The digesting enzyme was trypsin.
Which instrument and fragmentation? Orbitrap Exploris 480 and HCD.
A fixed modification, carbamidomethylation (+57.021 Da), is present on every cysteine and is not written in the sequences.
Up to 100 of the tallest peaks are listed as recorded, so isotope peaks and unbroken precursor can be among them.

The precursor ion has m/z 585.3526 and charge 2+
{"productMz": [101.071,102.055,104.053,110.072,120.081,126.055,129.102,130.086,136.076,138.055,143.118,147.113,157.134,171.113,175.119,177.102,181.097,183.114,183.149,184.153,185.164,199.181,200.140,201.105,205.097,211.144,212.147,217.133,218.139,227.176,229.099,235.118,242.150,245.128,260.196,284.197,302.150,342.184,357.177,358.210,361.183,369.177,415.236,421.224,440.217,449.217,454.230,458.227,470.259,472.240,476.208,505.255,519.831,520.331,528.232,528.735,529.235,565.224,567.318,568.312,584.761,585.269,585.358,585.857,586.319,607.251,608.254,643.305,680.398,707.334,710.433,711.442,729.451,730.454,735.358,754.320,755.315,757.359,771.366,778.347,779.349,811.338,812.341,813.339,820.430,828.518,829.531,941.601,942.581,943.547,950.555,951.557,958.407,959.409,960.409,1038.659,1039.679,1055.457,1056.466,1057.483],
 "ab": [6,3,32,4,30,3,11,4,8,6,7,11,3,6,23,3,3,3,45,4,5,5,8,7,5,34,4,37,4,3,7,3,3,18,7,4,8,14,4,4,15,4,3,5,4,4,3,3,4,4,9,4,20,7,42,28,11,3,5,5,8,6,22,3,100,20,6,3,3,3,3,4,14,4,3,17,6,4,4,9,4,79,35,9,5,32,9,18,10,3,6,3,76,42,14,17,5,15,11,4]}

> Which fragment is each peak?
y1 +K = 147.113; y2 +L = 260.196; y6 = 729.451; y7 +V = 828.518; y8 +I = 941.601; y9 +P = 1038.659; y9²⁺ = 519.831; b2 +MP = 229.099; b3 +I = 342.184; y1-H2O = 129.102; y1-NH3 = 130.086; y6-H2O = 711.442; a2 = 201.105; int. VEQ = 357.177; int. IVEQ = 470.259; int. PIVEQL = 680.398; imm. Q = 101.071; imm. E = 102.055; imm. M = 104.053; y9²⁺ M+1 = 520.331; y6 M+1 = 730.454

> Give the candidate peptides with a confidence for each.
MPIVEQLVLK (99%)
Probably co-isolated: LPFGFMDADR (2+), giving y1 = 175.119; b2 = 211.144; b3 = 358.210; y3 = 361.183; b4 = 415.236; y4 = 476.208; y5 = 607.251; y6 = 754.320; y7 = 811.338; y8 = 958.407; y9 = 1055.457